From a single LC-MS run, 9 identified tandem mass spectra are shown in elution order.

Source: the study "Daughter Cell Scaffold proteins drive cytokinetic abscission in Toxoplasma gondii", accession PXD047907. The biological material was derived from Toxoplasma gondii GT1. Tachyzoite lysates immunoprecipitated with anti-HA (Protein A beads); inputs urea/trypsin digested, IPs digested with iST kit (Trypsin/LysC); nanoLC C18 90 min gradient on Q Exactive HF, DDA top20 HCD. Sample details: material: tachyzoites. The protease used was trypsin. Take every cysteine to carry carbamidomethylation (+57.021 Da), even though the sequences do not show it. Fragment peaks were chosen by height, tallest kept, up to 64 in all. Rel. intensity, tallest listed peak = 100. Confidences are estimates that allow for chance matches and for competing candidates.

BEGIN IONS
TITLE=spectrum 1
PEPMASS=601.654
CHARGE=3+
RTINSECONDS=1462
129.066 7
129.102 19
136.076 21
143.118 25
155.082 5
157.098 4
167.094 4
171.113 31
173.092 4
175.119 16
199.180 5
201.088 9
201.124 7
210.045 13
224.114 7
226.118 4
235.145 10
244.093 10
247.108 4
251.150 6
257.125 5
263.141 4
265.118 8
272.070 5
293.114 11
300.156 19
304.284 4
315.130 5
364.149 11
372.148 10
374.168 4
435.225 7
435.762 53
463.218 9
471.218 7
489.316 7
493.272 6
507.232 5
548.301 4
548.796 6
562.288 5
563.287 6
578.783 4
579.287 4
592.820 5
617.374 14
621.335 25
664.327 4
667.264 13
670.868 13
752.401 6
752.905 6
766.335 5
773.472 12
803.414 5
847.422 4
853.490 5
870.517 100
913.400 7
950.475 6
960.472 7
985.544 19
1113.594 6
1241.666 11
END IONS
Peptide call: VAEYVGAQDPGVQSVKR
Match probability: 99%
Peak labels: y8 = 870.517; y8²⁺ = 435.762; b2 = 171.113; a2 = 143.118; y12²⁺ = 621.335; immonium Y = 136.076; y9 = 985.544; b3 = 300.156; internal VG-CO = 129.102; y1 = 175.119; y5 = 617.374; y13²⁺ = 670.868; y12 = 1241.666; internal EY = 293.114; internal AEY = 364.149; internal YV-CO = 235.145; internal QD = 244.093; b4 = 463.218; internal AE = 201.088; internal EY-CO = 265.118; a4 = 435.225; internal GA = 129.066; y4 = 489.316; y10 = 1113.594; y14²⁺ M+1 = 752.905; y10-NH3²⁺ = 548.796; y9²⁺ = 493.272; y14²⁺ = 752.401; y11²⁺ = 592.820; internal GAQ = 257.125; b5 = 562.288; internal AQD = 315.130; internal PG = 155.082; y8-NH3 = 853.490; internal YV = 263.141; internal AE-CO = 173.092; internal VG = 157.098; y10-H2O²⁺ = 548.301

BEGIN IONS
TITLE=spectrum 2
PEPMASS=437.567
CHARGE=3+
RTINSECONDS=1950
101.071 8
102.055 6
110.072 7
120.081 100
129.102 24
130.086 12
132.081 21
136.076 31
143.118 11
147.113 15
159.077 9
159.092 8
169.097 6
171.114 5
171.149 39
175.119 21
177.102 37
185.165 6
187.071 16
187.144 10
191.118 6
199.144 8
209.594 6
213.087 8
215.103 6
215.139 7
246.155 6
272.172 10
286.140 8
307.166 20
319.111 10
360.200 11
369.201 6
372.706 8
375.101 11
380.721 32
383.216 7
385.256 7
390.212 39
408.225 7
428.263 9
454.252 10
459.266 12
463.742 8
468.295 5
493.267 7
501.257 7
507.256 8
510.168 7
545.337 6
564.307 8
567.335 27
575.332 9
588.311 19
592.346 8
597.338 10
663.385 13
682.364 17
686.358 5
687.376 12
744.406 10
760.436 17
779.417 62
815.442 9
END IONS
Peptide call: VVDAFPDLAHAR
Match probability: 99%
Peak labels: immonium F = 120.081; y7 = 779.417; a2 = 171.149; y7²⁺ = 390.212; y5 = 567.335; y1 = 175.119; y6 = 682.364; y4 = 454.252; internal VDA = 286.140; y8²⁺ = 463.742; b2 = 199.144; y3 = 383.216; immonium H = 110.072; y2 = 246.155

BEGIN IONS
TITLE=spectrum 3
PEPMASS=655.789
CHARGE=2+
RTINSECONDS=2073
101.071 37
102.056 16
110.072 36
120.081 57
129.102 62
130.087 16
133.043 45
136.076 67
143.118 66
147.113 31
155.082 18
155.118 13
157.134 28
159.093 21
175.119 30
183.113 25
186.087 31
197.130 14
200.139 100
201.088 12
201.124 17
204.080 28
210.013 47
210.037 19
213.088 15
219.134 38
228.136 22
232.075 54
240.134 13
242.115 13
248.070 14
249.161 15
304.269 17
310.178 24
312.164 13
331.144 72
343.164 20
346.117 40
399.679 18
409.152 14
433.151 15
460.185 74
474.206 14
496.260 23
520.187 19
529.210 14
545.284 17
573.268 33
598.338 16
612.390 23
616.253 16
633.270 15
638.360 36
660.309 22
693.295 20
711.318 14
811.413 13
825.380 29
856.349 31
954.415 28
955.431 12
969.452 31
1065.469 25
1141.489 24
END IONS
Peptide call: CAVEISSCGQLS
Match probability: 99%
Peak labels: b4 = 460.185; b3 = 331.144; b2 = 232.075; a1 = 133.043; internal CGQ = 346.117; y2 = 219.134; immonium Q = 101.071; b5 = 573.268; a2 = 204.080; b6 = 660.309; y2-H2O = 201.124; immonium E = 102.056; internal SCGQ = 433.151; y6-H2O = 633.270

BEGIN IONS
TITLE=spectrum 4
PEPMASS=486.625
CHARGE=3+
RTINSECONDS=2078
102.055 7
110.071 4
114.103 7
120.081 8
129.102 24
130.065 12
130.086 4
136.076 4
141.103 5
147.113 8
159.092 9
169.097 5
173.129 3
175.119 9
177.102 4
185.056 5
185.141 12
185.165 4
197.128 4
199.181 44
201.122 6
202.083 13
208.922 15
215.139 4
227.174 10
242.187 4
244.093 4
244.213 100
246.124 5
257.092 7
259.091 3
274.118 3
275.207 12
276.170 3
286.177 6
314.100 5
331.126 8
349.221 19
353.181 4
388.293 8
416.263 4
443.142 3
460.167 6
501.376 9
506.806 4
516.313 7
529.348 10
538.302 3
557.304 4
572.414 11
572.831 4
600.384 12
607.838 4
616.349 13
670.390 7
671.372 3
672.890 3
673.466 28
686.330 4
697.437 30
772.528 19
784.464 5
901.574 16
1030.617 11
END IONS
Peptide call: LLSNEEVTALIKK
Match probability: 99%
Peak labels: a2 = 199.181; y6 = 673.466; y1-H2O = 129.102; y7 = 772.528; y8 = 901.574; y11²⁺ = 616.349; y2 = 275.207; y5 = 572.414; y9 = 1030.617; b2 = 227.174; y4 = 501.376; y1 = 147.113; y3 = 388.293; internal SNE = 331.126; immonium E = 102.055; internal TAL = 286.177; internal SNEE = 460.167; y10²⁺ = 572.831; y1-NH3 = 130.086; y11-NH3²⁺ = 607.838; b6 = 686.330; y9-H2O²⁺ = 506.806; y12²⁺ = 672.890

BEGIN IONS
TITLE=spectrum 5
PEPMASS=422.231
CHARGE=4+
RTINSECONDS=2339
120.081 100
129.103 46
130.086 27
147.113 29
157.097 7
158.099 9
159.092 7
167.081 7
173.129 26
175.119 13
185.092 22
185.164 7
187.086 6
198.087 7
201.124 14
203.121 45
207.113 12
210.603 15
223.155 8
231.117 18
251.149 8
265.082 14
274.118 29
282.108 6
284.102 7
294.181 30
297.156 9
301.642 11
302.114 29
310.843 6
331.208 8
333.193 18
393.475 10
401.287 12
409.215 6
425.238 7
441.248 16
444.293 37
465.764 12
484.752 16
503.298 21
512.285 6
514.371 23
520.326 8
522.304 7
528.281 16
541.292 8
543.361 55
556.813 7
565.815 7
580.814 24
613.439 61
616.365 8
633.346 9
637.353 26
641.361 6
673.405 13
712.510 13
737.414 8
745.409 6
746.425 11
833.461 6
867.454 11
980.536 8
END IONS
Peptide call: DPSILHRPELSFFK
Match probability: 99%
Peak labels: immonium F = 120.081; y1-H2O = 129.103; y2 = 294.181; y1 = 147.113; y1-NH3 = 130.086; y10²⁺ = 637.353; y9²⁺ = 580.814; a2 = 185.092; y3 = 441.248; y4 = 528.281; y7 = 867.454; y13⁴⁺ = 393.475; y12²⁺ = 737.414; y10³⁺ = 425.238; b3-H2O = 282.108; y5 = 641.361; y8²⁺ = 512.285

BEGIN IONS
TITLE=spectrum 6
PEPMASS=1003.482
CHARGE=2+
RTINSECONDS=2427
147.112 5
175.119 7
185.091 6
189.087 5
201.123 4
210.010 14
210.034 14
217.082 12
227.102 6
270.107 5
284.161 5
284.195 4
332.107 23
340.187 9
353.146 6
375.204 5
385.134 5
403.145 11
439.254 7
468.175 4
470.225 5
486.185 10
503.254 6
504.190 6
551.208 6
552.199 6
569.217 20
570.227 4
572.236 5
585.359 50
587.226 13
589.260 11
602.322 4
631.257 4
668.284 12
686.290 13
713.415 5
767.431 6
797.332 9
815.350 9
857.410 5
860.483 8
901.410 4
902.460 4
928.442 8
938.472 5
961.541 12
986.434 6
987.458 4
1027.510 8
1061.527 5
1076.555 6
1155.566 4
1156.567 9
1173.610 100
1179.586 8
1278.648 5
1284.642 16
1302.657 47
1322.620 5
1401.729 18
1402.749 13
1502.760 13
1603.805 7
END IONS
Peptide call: SEDATTVEPSEFQPELVK
Match probability: 99%
Peak labels: y10 = 1173.610; y5 = 585.359; y11 = 1302.657; b3 = 332.107; y12 = 1401.729; y11-H2O = 1284.642; y13 = 1502.760; b6-H2O = 587.226; b7-H2O = 686.290; b2 = 217.082; internal PSEFQ = 589.260; b4 = 403.145; b5-H2O = 486.185; internal PEL = 340.187; y7 = 860.483; internal PELV = 439.254; y14 = 1603.805; b5 = 504.190; y9 = 1076.555; internal EP = 227.102; internal PS = 185.091; y1 = 147.112; a2 = 189.087; b4-H2O = 385.134; y6 = 713.415; internal TV = 201.123

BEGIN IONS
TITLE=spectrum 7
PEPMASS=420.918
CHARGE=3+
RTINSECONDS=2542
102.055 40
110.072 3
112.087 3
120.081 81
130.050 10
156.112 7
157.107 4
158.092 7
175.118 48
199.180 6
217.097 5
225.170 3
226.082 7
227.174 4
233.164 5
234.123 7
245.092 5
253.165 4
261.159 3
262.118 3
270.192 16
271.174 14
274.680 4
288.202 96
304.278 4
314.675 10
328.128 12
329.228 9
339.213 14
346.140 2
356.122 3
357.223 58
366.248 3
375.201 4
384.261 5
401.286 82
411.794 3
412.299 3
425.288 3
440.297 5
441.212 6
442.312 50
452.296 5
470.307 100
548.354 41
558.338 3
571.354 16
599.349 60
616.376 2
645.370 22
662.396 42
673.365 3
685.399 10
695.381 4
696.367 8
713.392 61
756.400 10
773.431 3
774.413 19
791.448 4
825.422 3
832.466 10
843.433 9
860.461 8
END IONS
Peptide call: RLSLENFLLR
Match probability: 99%
Peak labels: b4 = 470.307; y2 = 288.202; y3 = 401.286; immonium F = 120.081; b6 = 713.392; b5 = 599.349; b3 = 357.223; a4 = 442.312; y1 = 175.118; y5 = 662.396; y4 = 548.354; immonium E = 102.055; y5-NH3 = 645.370; y6-NH3 = 774.413; a5 = 571.354; b2 = 270.192; y2-NH3 = 271.174; b3-H2O = 339.213; a6 = 685.399; a7 = 832.466; a3 = 329.228; b7-NH3 = 843.433; b7 = 860.461; b6-NH3 = 696.367; internal NF-CO = 234.123; y1-NH3 = 158.092; internal LL-CO = 199.180; internal FL-CO = 233.164; b4-H2O = 452.296; y3-NH3 = 384.261; internal NFL = 375.201; b6-H2O = 695.381; internal LL = 227.174; y1-H2O = 157.107; b2-NH3 = 253.165; y4²⁺ = 274.680; immonium R-NH3 = 112.087; internal NF = 262.118; internal FL = 261.159; y6-H2O = 773.431

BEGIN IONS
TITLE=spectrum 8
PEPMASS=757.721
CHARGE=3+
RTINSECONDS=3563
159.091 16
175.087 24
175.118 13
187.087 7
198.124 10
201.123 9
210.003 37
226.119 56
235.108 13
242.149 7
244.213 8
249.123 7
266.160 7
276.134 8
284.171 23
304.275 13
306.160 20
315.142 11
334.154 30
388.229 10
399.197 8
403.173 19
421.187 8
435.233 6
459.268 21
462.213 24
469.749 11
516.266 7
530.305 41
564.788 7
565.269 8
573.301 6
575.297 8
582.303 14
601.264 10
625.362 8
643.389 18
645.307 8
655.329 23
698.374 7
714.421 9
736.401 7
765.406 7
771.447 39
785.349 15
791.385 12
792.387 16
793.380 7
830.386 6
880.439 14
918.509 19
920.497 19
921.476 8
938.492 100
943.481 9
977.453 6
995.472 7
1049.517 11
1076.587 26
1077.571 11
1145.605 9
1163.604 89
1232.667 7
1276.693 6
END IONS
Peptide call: FWQLWSFIPQPSELLDHK
Match probability: 99%
Peak labels: y8 = 938.492; y10 = 1163.604; internal PQ = 226.119; b2 = 334.154; b3 = 462.213; internal PSELLD = 655.329; y2 = 284.171; a2 = 306.160; internal WSF-H2O = 403.173; immonium W = 159.091; y10²⁺ = 582.303; internal SF = 235.108; y9-NH3 = 1049.517; internal WQ = 315.142; y8²⁺ = 469.749; internal PQ-CO = 198.124; y3 = 399.197; internal WSF = 421.187; b4 = 575.297; y5 = 625.362; y2-H2O = 266.160; internal QL = 242.149; b7 = 995.472; y6-H2O = 736.401; y10-H2O²⁺ = 573.301; y11 = 1276.693

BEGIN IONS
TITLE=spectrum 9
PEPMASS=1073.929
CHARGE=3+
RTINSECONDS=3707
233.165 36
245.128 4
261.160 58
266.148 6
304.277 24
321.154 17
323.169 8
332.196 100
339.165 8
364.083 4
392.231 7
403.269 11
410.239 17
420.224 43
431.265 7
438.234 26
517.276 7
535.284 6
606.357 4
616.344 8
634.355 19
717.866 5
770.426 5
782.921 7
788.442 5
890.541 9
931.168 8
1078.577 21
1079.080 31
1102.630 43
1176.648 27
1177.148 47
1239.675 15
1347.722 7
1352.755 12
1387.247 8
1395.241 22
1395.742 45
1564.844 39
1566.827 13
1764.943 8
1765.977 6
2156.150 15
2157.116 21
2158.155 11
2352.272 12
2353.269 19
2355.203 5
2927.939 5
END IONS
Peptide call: FIAVPGPSVPVPFFSLPDIHPDQVVYILR
Match probability: 90%
Peak labels: b3 = 332.196; b2 = 261.160; y20²⁺ M+1 = 1177.148; y25²⁺ M+1 = 1395.742; y9 = 1102.630; y13 = 1564.844; a2 = 233.165; y18²⁺ M+1 = 1079.080; y20²⁺ = 1176.648; internal PGPSV = 438.234; y25²⁺ = 1395.241; y18²⁺ = 1078.577; y20 M+1 = 2353.269; y18 = 2156.150; y10 = 1239.675; y11 = 1352.755; y20 = 2352.272; a4 = 403.269; y7 = 890.541; y15 = 1764.943; internal PGPS = 339.165; b4 = 431.265; y13²⁺ = 782.921; internal PGPSVP = 535.284; internal PF = 245.128